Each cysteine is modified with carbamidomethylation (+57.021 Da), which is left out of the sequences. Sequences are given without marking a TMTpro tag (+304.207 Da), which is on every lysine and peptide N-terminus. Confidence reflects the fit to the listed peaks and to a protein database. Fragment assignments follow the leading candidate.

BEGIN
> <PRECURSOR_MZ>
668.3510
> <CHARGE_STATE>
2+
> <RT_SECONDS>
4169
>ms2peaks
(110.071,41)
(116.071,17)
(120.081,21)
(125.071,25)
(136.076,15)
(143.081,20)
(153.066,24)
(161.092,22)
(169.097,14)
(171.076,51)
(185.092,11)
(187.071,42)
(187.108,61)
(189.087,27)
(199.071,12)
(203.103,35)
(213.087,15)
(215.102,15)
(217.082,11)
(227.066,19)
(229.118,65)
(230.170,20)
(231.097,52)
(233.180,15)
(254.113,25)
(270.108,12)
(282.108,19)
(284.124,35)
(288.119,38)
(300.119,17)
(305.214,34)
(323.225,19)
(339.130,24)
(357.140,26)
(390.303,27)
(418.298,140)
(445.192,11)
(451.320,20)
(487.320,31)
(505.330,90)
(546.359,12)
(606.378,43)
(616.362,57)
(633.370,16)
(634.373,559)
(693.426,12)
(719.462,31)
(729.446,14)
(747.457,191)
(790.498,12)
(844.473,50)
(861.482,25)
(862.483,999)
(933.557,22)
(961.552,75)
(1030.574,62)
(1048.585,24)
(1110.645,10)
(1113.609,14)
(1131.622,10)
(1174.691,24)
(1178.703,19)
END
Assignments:
- y(1), 116.071
- internal-VS-H2O, 169.097
- internal-VS, 187.108
- internal-DV, 215.102
- internal-LD, 229.118
- y(3)-H2O, 270.108
- y(3), 288.119
- intact tag, 305.214
- y(4)-H2O, 357.140
- b(2)-H2O, 487.320
- b(2), 505.330
- a(3), 606.378
- b(3)-H2O, 616.362
- b(3), 634.373
- a(4), 719.462
- b(4)-H2O, 729.446
- b(4), 747.457
- b(5)-H2O, 844.473
- b(5), 862.483
- a(6), 933.557
- b(6), 961.552
- b(7)-H2O, 1030.574
- b(7), 1048.585
Peptide call: SIELDVSDGP (high, 90%)
Modified residues: only the fixed ones
Mass error: -1.2 ppm
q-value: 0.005
From protein: Inactive phospholipase C-like protein 1 (Plcl1, Q62688)
Neutral mass: 1334.687 Da
Peptide ends: one end was not made by the enzyme
Order taken from the database: S1-I2, D8-G9

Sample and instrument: The biological source of the sample is Rattus norvegicus. Cleavage enzyme: trypsin. Which instrument? Q Exactive HF.